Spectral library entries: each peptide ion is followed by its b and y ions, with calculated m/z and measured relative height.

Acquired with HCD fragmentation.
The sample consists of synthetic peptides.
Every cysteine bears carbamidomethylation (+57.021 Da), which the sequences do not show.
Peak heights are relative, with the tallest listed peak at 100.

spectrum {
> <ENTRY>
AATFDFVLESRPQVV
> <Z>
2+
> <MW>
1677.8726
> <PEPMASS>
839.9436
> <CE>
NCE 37
118.086 : 1 (y1) | 143.081 : 16 (b2) | 217.155 : 2 (y2) | 244.129 : 26 (b3) | 391.198 : 2 (b4) | 442.266 : 21 (y4) | 506.225 : 8 (b5) | 598.367 : 14 (y5)
653.293 : 4 (b6) | 685.399 : 65 (y6) | 752.361 : 2 (b7) | 814.442 : 46 (y7) | 927.526 : 100 (y8) | 994.488 : 2 (b9) | 1026.594 : 50 (y9) | 1173.663 : 38 (y10)
1237.621 : 4 (b11) | 1288.690 : 33 (y11) | 1435.758 : 9 (y12) | 1536.806 : 1 (y13)
}

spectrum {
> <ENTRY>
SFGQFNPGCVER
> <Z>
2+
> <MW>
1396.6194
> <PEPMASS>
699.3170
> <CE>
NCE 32
175.119 : 12 (y1) | 235.108 : 21 (b2) | 292.129 : 6 (b3) | 304.162 : 5 (y2) | 359.171 : 6 (y6++) | 403.230 : 5 (y3) | 420.188 : 7 (b4) | 563.261 : 4 (y4)
567.256 : 4 (b5) | 620.282 : 12 (y5) | 681.299 : 2 (b6) | 717.335 : 100 (y6) | 831.378 : 40 (y7) | 978.446 : 41 (y8) | 1106.505 : 4 (y9) | 1163.526 : 17 (y10)
}

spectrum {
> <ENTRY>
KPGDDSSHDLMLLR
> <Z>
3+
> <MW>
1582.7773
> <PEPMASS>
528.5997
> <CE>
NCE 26
175.119 : 9 (y1) | 401.287 : 7 (y3) | 412.680 : 9 (b8++) | 449.252 : 9 (y7++) | 470.194 : 33 (b9++) | 513.230 : 3 (b5) | 526.736 : 13 (b10++) | 532.328 : 17 (y4)
536.284 : 8 (y9++) | 592.256 : 7 (b11++) | 593.798 : 7 (y10++) | 645.412 : 22 (y5) | 679.822 : 19 (y12++) | 687.294 : 9 (b7) | 728.348 : 100 (y13++) | 760.439 : 23 (y6)
}

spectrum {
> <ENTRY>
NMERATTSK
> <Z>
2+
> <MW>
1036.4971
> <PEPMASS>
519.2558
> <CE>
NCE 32
147.113 : 100 (y1) | 234.145 : 88 (y2) | 246.091 : 26 (b2) | 335.193 : 25 (y3) | 352.163 : 7 (b6++) | 375.133 : 8 (b3) | 396.714 : 9 (y7++) | 436.240 : 9 (y4)
462.234 : 40 (y8++) | 507.277 : 11 (y5) | 531.234 : 14 (b4) | 602.271 : 9 (b5) | 663.378 : 26 (y6) | 703.319 : 37 (b6) | 792.421 : 75 (y7) | 804.367 : 71 (b7)
891.399 : 83 (b8) | 923.461 : 14 (y8)
}

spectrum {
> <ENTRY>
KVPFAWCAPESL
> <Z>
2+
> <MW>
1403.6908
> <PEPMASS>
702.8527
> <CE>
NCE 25
132.102 : 10 (y1) | 219.134 : 60 (y2) | 228.171 : 38 (b2) | 325.223 : 1 (b3) | 348.177 : 2 (y3) | 445.223 : 100 (b7++) | 445.229 : 100 (y4) | 472.292 : 8 (b4)
480.742 : 6 (b8++) | 516.266 : 21 (y5) | 529.268 : 7 (b9++) | 543.329 : 20 (b5) | 593.789 : 11 (b10++) | 637.305 : 18 (b11++) | 676.297 : 15 (y6) | 729.408 : 18 (b6)
862.376 : 11 (y7) | 889.439 : 14 (b7) | 933.413 : 4 (y8) | 960.476 : 61 (b8) | 1057.529 : 1 (b9) | 1080.482 : 1 (y9) | 1177.535 : 32 (y10) | 1186.571 : 30 (b10)
1273.603 : 5 (b11)
}

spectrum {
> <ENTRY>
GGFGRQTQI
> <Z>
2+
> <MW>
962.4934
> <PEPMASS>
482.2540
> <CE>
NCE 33
115.050 : 36 (b2) | 132.102 : 79 (y1) | 260.160 : 7 (y2) | 262.119 : 11 (b3) | 302.154 : 11 (b6++) | 416.707 : 14 (b8++) | 475.241 : 55 (b5) | 489.267 : 14 (y4)
603.300 : 52 (b6) | 645.368 : 14 (y5) | 702.389 : 100 (y6) | 704.347 : 67 (b7) | 832.406 : 72 (b8) | 849.458 : 20 (y7)
}

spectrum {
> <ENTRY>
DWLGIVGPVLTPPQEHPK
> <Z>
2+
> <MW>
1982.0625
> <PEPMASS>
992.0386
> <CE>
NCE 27
244.166 : 6 (y2) | 302.114 : 13 (b2) | 415.198 : 6 (b3) | 472.219 : 52 (b4) | 585.303 : 42 (b5) | 621.846 : 4 (y11++) | 650.356 : 5 (y12++) | 684.372 : 21 (b6)
699.891 : 3 (y13++) | 741.393 : 15 (b7) | 784.943 : 19 (y15++) | 832.431 : 68 (y7) | 841.485 : 3 (y16++) | 933.479 : 29 (y8) | 1046.563 : 13 (y9) | 1050.598 : 4 (b10)
1151.646 : 5 (b11) | 1242.684 : 58 (y11) | 1299.706 : 100 (y12) | 1398.774 : 41 (y13) | 1568.880 : 5 (y15)
}

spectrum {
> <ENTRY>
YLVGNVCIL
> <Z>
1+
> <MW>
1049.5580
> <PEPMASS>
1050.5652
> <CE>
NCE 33
245.186 : 5 (y2) | 277.155 : 100 (b2) | 376.223 : 22 (b3) | 405.217 : 14 (y3) | 433.245 : 12 (b4) | 547.287 : 38 (b5) | 646.356 : 46 (b6) | 806.387 : 7 (b7)
919.471 : 3 (b8)
}

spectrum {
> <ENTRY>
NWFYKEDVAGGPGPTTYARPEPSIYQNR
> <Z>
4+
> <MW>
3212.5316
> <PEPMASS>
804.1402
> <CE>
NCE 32
175.119 : 11 (y1) | 301.130 : 36 (b2) | 439.230 : 4 (y7++) | 448.198 : 31 (b3) | 492.217 : 3 (b7++) | 552.278 : 3 (y9++) | 580.284 : 8 (y4) | 598.304 : 33 (y15+++)
617.311 : 3 (y16+++) | 630.328 : 6 (y10++) | 649.662 : 30 (y17+++) | 665.847 : 13 (y11++) | 668.669 : 7 (y18+++) | 747.378 : 28 (y12++) | 780.400 : 3 (y6) | 797.902 : 44 (y13++)
848.426 : 35 (y14++) | 868.433 : 8 (y24+++) | 877.453 : 21 (y7) | 896.952 : 100 (y15++) | 922.788 : 4 (y25+++) | 925.463 : 90 (y16++) | 971.810 : 4 (y26+++) | 973.990 : 64 (y17++)
983.426 : 15 (b7) | 1002.500 : 19 (y18++) | 1031.011 : 56 (y19++) | 1066.530 : 28 (y20++) | 1082.494 : 9 (b8) | 1103.548 : 17 (y9) | 1104.529 : 9 (b20++) | 1116.064 : 7 (y21++)
1153.531 : 5 (b9) | 1173.577 : 4 (y22++) | 1238.099 : 7 (y23++) | 1267.574 : 9 (b11)
}

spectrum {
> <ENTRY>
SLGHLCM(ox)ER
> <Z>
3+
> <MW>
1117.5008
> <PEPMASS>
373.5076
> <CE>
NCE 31
175.119 : 34 (y1) | 201.123 : 14 (b2) | 304.162 : 11 (y2) | 395.204 : 1 (b4) | 431.189 : 46 (y6++) | 451.197 : 14 (y3) | 459.700 : 47 (y7++) | 516.242 : 7 (y8++)
611.228 : 69 (y4) | 724.312 : 100 (y5) | 861.371 : 1 (y6)
}

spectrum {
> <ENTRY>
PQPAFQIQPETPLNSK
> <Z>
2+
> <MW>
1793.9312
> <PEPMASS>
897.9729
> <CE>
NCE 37
147.113 : 9 (y1) | 226.119 : 83 (b2) | 234.145 : 17 (y2) | 323.171 : 3 (b3) | 348.188 : 31 (y3) | 394.208 : 12 (b4) | 443.237 : 2 (y8++) | 461.272 : 8 (y4)
558.325 : 100 (y5) | 659.372 : 23 (y6) | 669.336 : 8 (b6) | 782.420 : 5 (b7) | 788.415 : 4 (y7) | 849.446 : 3 (y15++) | 885.468 : 68 (y8) | 910.478 : 2 (b8)
1013.526 : 4 (y9) | 1126.610 : 7 (y10) | 1254.669 : 2 (y11) | 1401.737 : 2 (y12) | 1569.827 : 3 (y14)
}

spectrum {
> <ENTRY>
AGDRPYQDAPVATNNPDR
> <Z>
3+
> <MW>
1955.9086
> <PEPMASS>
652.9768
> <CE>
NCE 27
129.066 : 2 (b2) | 175.119 : 8 (y1) | 244.093 : 4 (b3) | 249.127 : 1 (b5++) | 290.146 : 1 (y2) | 308.146 : 1 (y5++) | 330.659 : 1 (b6++) | 358.670 : 4 (y6++)
387.199 : 13 (y3) | 394.188 : 2 (y7++) | 394.688 : 8 (b7++) | 400.194 : 5 (b4) | 443.723 : 1 (y8++) | 452.201 : 44 (b8++) | 487.720 : 42 (b9++) | 492.249 : 82 (y9++)
497.247 : 1 (b5) | 501.242 : 12 (y4) | 527.767 : 5 (y10++) | 536.246 : 26 (b10++) | 585.781 : 10 (b11++) | 615.284 : 21 (y5) | 621.299 : 6 (b12++) | 660.310 : 9 (b6)
671.823 : 3 (b13++) | 716.332 : 43 (y6) | 728.844 : 1 (b14++) | 785.866 : 1 (b15++) | 787.369 : 76 (y7) | 788.369 : 32 (b7) | 857.419 : 1 (y15++) | 886.438 : 24 (y8)
903.396 : 39 (b8) | 914.932 : 1 (y16++) | 974.433 : 100 (b9) | 983.490 : 72 (y9) | 1054.528 : 2 (y10) | 1169.555 : 2 (y11) | 1170.554 : 7 (b11) | 1241.591 : 3 (b12)
1342.639 : 1 (b13)
}